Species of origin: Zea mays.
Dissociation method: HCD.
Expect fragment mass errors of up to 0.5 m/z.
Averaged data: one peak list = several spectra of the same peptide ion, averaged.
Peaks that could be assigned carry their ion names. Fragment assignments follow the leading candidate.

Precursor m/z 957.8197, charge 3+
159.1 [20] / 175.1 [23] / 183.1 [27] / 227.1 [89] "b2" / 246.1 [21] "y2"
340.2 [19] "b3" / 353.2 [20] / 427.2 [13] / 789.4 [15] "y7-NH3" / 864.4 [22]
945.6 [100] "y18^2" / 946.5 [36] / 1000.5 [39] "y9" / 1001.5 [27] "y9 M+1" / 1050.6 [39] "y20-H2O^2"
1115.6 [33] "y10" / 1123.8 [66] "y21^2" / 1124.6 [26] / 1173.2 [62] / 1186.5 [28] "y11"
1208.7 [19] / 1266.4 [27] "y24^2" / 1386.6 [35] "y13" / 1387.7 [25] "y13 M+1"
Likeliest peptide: IILDAVEQ(deam)VGGIYLVTADHGNAEDMVK (confidence 65%); else IILDAVEQVGGIYLVTADHGN(deam)AEDMVK (confidence 25%)
Source protein: 2,3-bisphosphoglycerate-independent phosphoglycerate mutase (P30792)
Location: 454-480
Species: Zea mays